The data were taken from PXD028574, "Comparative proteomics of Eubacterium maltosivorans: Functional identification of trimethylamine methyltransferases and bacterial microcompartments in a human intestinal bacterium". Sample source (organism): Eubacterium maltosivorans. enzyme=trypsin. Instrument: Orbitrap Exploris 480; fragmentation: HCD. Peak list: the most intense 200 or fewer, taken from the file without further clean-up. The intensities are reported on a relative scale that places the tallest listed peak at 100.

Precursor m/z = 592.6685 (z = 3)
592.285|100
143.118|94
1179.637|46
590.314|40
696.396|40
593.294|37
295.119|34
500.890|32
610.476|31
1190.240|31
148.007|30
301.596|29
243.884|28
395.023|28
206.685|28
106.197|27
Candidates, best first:
#1 GIDVVIGVGGGKTFDTIK (uncertain, 60%)
Peak labels: y_12 = 1179.64 | y_12^2 = 590.31 | y_14^2 +VI = 696.40 | a_2 = 143.12